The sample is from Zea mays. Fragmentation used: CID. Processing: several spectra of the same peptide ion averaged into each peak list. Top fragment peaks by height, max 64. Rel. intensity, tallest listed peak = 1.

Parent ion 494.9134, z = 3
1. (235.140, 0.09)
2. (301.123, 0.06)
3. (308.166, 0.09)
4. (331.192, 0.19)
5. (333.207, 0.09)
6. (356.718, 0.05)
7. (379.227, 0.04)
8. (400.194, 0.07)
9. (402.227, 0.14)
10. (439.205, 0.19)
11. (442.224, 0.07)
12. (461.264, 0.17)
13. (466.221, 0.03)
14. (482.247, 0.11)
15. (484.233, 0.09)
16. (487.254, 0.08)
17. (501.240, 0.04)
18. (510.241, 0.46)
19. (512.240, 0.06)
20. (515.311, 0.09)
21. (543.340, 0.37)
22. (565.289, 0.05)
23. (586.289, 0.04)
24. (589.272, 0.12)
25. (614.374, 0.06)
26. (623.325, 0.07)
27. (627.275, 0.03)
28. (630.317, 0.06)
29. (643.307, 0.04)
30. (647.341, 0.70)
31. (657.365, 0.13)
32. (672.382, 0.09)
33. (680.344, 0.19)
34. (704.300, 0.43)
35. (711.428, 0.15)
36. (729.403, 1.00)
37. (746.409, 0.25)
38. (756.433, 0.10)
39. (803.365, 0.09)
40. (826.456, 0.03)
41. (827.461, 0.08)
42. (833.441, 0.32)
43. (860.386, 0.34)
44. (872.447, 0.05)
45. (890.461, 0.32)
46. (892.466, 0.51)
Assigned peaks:
331.19	y3+
589.27	y5+
704.30	y6+
803.37	y7+
860.39	y8+
308.17	b3+
439.21	b4+
510.24	b5+
623.33	b6+
680.34	b7+
512.24	b10++
442.22	y4-H2O+
482.25	a5+
Peptide: HAVMAIGVDEEPSK, 99%
Modifications: none
Molecular formula: C63H103N17O22S
Intensity explained: 31%
Cleavages seen: 9 of 13
Order not fixed by the main ion series: H1-V3, P12-K14